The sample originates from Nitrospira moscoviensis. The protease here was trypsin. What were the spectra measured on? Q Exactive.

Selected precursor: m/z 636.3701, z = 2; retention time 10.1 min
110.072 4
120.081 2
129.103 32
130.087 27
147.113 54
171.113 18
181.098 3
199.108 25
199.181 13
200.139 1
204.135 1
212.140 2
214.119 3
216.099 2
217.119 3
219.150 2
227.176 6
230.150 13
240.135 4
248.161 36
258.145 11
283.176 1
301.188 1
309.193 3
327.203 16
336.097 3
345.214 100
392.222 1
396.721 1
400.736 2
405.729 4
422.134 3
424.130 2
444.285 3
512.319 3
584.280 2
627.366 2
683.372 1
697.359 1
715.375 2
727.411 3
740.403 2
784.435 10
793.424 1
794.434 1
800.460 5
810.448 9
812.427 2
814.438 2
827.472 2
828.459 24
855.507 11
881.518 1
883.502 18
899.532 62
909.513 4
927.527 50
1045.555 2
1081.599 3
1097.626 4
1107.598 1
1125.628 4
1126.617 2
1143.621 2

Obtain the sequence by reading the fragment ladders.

Precursor: m/z 636.3701; charge: 2+; neutral mass: 1270.726 Da.

y series from the C-terminal end, starting value H2O + H+ (19.018):
y1 147.113: +128.095 = K
y2 248.161: +101.048 = T
y3 345.214: +97.053 = P
y4 444.285: +99.071 = V
MH+ exceeds the last y ion by 827.45, corresponding to residues left unassigned

Stepping through the b ions from the N-terminus, beginning from a proton (1.007):
b2 227.176: +226.169 = a gap consistent with L/I + L/I
b4 512.319: +285.143 = possibly E + R, or V + W (order not shown)
b6 727.411: +215.092 = possibly N + T, or Q + S (order not shown)
b7 828.459: +101.048 = T
b8 927.527: +99.068 = V
b10 1125.628: +198.101 = possibly P + T (order not shown)
The last b ion falls 128.09 short of MH+ minus water, which corresponds to K

Combined: <gap 226.169><gap 285.143><gap 215.092>TVPTK. These steps give only the mass of each gap.

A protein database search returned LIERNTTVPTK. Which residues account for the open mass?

226.169 Da is LI, whose residues add up to 226.168.
285.143 Da is ER, whose residues add up to 285.144.
215.092 Da is NT, whose residues add up to 215.091.
The whole peptide comes to 1270.725 Da, against 1270.726 measured.

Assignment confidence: confident
Matched peaks:
129.103  y1-H2O
130.087  y1-NH3
147.113  y1
171.113  internal-PT-CO
181.098  internal-PT-H2O
199.108  internal-PT
199.181  a2
216.099  internal-NT
227.176  b2
230.150  y2-H2O
248.161  y2
327.203  y3-H2O
345.214  y3
405.729  b7-H2O++
444.285  y4
512.319  b4
627.366  prec-H2O++
727.411  b6
800.460  a7
810.448  b7-H2O
828.459  b7
899.532  a8
909.513  b8-H2O
927.527  b8
1097.626  a10
1125.628  b10